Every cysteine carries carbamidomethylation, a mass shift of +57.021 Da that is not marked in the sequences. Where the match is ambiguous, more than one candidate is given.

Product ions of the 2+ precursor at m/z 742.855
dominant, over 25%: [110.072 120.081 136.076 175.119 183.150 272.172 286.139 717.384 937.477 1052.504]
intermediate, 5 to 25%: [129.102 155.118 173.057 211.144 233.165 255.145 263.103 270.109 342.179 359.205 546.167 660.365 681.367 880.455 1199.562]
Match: GDLFDGYGSTLSPR (confidence 99%)
Mods: none
Elemental formula: C65H97N17O23
Matched intensity: 79%
Bonds covered: 10 of 13
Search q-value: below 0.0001
Observed mass: 1483.695 Da
Order not shown by the fragments: G1-D2, S9-L11
Matched peaks:
120.081,imm(F)
937.477,y9
717.384,y7
136.076,imm(Y)
286.139,b3
1052.504,y10
175.119,y1
272.172,y2
880.455,y8
359.205,y3
255.145,y2-NH3
263.103,int FD
660.365,y6
1199.562,y11
342.179,y3-NH3
173.057,b2

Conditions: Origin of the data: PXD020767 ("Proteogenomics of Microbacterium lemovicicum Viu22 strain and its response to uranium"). The sample was taken from Microbacterium sp. LEw-1055. Proteins separated by SDS-PAGE, bands sliced and digested with trypsin; peptides analysed by nanoLC-MS/MS on a Q Exactive HF with a 180-min gradient. Sample conditions: strain: Viu22. The proteins had been digested by trypsin. What were the spectra measured on? Q Exactive HF.